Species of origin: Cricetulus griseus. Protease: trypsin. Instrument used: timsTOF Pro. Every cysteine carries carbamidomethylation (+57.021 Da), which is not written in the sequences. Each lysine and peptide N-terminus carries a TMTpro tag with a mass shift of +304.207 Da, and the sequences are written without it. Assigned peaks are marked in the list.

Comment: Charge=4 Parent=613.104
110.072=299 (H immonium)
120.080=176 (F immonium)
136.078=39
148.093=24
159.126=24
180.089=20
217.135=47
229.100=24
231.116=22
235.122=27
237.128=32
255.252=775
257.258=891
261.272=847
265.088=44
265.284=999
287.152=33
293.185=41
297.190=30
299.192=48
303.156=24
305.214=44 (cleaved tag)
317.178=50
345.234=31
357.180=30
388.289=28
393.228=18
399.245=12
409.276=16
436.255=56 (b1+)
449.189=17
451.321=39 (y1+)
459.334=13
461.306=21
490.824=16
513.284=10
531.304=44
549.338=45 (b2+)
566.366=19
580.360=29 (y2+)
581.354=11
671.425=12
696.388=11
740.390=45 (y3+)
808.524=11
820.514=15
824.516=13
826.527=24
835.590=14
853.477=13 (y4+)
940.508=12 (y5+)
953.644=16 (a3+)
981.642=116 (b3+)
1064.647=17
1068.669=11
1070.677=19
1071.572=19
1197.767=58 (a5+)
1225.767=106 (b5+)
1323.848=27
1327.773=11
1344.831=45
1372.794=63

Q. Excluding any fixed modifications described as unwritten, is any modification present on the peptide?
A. No.

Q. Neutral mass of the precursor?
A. 2448.387 Da, obtained as 4 × (m/z − 1.00728).

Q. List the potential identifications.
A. MIKPFFHSLCEK (99%)

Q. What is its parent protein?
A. Sushi, von Willebrand factor type A, EGF and pentraxin domain-containing protein 1 (I79_014532, G3HUC4), residues 2933 to 2944; it is shared, with other genes numbering 1.